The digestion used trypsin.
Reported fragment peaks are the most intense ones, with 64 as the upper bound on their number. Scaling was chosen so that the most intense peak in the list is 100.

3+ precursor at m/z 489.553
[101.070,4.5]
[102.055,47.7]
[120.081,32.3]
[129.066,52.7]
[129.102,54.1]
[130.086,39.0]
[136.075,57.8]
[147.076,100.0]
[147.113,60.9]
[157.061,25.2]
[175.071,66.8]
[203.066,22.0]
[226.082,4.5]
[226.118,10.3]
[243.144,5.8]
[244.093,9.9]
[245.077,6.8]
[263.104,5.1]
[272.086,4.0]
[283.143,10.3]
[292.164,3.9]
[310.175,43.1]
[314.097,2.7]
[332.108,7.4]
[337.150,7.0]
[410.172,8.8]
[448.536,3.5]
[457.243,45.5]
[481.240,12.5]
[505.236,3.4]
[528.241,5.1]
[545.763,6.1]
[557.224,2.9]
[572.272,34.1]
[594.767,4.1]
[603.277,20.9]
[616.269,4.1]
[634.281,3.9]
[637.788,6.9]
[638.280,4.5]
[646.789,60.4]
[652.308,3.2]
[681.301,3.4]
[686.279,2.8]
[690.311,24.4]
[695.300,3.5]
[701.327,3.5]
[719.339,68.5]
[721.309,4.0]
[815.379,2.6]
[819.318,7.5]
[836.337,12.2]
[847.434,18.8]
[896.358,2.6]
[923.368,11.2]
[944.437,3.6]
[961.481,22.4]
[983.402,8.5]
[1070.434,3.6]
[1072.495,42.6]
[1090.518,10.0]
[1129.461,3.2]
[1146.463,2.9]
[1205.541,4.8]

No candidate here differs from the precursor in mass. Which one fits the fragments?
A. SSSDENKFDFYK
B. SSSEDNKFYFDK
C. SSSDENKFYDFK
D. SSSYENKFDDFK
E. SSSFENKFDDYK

Best fit: A
Count the b and y ions that match: 15 for A, 11 for B, 13 for C, 6 for D and 8 for E.

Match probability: 99%
Ion assignments:
102.055 imm. E
120.081 imm. F
129.102 y1-H2O
130.086 y1-NH3
136.075 imm. Y
147.076 a2
147.113 y1
157.061 b2-H2O
175.071 b2
203.066 internal SD
243.144 internal NK
244.093 b3-H2O
245.077 internal DE
263.104 internal FD
292.164 y2-H2O
310.175 y2
314.097 internal SDE-H2O
332.108 internal SDE
410.172 internal FDF
457.243 y3
481.240 y7(2+)
505.236 internal NKFD
545.763 y8(2+)
572.272 y4
594.767 y9-NH3(2+)
603.277 y9(2+)
637.788 y10-H2O(2+)
638.280 y10-NH3(2+)
646.789 y10(2+)
681.301 y11-H2O(2+)
690.311 y11(2+)
701.327 y5-H2O
719.339 y5
847.434 y6
961.481 y7
1090.518 y8
1205.541 y9